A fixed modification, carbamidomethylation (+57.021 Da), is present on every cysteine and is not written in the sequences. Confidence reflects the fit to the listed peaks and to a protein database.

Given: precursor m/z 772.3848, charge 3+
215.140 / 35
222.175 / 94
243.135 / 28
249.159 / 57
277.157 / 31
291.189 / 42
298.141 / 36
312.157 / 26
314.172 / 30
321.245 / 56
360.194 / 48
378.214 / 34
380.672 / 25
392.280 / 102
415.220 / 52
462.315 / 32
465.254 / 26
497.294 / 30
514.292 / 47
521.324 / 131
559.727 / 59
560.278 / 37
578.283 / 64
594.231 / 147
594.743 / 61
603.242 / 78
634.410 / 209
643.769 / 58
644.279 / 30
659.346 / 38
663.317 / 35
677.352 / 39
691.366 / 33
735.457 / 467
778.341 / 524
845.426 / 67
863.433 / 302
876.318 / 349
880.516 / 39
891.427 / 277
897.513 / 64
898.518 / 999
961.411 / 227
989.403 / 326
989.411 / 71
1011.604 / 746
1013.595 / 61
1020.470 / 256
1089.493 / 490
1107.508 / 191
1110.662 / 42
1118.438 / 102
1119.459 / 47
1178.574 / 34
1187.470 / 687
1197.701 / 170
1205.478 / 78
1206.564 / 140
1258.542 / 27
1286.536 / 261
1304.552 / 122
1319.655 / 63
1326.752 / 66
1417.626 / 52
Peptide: R(+6.02)QSSES(+79.97)DIESVIYTIEAVAK(+4.03)
Match confidence: moderate, 75%
Other possibilities: R(+6.02)QSS(+79.97)ESDIESVIYTIEAVAK(+4.03) - very weak, 20%
Organism: Homo sapiens
Fragment ions (first sequence):
222.175  y2
321.245  y3
392.280  y4
521.324  y5
634.410  y6
735.457  y7
898.518  y8
1011.604  y9
1110.662  y10
1197.701  y11
1326.752  y12
291.189  b2
378.214  b3
465.254  b4
876.318  b7
989.403  b8
1118.438  b9
559.727  b9^2
1205.478  b10
603.242  b10^2
1304.552  b11
1417.626  b12
880.516  y8-18
497.294  y9-18^2
663.317  b6-98
778.341  b7-98
891.427  b8-98
1020.470  b9-98
1107.508  b10-98
1187.470  b10-18
594.231  b10-18^2
1206.564  b11-98
1286.536  b11-18
643.769  b11-18^2
1319.655  b12-98
961.411  a8
215.140  internal TI
243.135  internal IE
249.159  internal IY-28
277.157  internal IY
314.172  internal IEA
415.220  internal TIEA

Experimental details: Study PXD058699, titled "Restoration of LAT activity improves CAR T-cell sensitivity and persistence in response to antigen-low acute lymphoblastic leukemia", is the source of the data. Taxonomy: Homo sapiens. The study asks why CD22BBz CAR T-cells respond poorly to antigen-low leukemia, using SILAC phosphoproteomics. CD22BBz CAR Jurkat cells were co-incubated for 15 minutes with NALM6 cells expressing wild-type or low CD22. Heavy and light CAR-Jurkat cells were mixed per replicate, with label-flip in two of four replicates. enzyme=trypsin. Instrument: Q Exactive HF-X. Processing: isotope clusters collapsed and converted to charge 1; other peaks left as measured.